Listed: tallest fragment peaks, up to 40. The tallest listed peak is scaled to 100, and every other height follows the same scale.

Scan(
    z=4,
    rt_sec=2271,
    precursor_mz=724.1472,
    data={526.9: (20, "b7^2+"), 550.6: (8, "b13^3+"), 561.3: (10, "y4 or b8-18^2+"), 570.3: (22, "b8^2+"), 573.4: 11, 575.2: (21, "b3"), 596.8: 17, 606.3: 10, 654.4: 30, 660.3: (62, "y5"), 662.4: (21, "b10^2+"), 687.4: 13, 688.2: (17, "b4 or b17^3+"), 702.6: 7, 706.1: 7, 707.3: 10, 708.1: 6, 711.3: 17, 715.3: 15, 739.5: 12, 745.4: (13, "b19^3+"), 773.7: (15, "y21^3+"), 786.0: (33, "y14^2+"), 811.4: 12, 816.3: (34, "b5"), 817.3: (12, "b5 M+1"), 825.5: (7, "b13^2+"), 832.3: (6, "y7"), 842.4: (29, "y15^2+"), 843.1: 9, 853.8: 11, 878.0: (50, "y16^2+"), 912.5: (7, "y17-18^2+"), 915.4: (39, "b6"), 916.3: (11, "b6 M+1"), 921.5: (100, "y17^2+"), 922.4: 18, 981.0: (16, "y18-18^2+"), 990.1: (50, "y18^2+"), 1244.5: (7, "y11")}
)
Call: (+229.16)-ESELQVHSALLGRPAPFGDVC(+57.02)LLR [near certain, 99%]
Formula: C125[13C]4H210N35[15N]O37S; Theoretical neutral mass: 2892.5483 Da; Explained intensity: 75%; Backbone bonds with an ion: 10 of 23; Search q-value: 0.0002; Source protein: Centrosomal protein of 85 kDa (CEP85, Q6P2H3); Location: 360-383; Protein's organism: Homo sapiens; Precursor neutral mass: 2892.560 Da; Order not shown by the fragments: E1-E3, L4-Q5, L11-R13, P14-F17, G18-D19, V20-R24

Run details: The sample analysed here came from Homo sapiens. Sample conditions: material: cultured cells (cell lysate); medium: RPMI with 10% FBS. Digested with trypsin. Spectra were recorded on Orbitrap Fusion Lumos using CID fragmentation. The fragment scans are low resolution (about ±0.5 m/z).